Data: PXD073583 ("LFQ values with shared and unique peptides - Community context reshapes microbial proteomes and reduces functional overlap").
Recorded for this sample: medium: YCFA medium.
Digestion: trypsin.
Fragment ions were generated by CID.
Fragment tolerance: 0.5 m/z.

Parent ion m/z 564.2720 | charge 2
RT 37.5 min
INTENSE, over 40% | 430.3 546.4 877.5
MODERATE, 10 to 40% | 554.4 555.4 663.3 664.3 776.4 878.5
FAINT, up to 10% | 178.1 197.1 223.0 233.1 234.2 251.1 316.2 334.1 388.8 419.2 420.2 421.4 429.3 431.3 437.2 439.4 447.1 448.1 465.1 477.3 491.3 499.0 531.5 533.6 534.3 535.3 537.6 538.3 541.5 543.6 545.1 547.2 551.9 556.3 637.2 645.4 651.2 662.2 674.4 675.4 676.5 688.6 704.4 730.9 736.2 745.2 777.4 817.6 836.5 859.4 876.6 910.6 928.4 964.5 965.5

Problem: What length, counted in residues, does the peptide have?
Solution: 9 residues.

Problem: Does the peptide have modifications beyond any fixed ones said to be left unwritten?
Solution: No, there is none to report.

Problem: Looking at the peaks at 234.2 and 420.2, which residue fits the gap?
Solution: Observed 186.0, residue mass 186.1, matched to tryptophan (W).

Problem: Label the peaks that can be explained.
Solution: {"a2": 223.0, "b2-H2O": 233.1, "y2": 234.2, "b2": 251.1, "b3-H2O": 334.1, "y6^2": 388.8, "y3": 420.2, "y7-H2O^2": 430.3, "a4": 437.2, "y7^2": 439.4, "y4": 534.3, "y4+i": 535.3, "prec-H2O^2": 555.4, "y5-H2O": 645.4, "y5": 663.3, "y5+i": 664.3, "y6": 776.4, "y6+i": 777.4, "y7-H2O": 859.4, "y7": 877.5, "y7+i": 878.5}

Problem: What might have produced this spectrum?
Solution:
1. YSTIENWSK	99%

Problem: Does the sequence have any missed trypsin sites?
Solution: None were missed.

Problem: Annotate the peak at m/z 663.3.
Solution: At m/z 663.3 the ion is y5, which denotes the last 5 residues (ENWSK), charge 1+.

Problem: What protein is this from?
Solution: Fe-S cluster assembly protein SufB (SAMN02745229_02505, A0A1M5ZP73, Butyrivibrio fibrisolvens), residues 265 to 273; the same sequence is also encoded elsewhere (other genes: 3).

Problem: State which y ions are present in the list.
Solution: y2, y3, y4, y5, y6 and y7.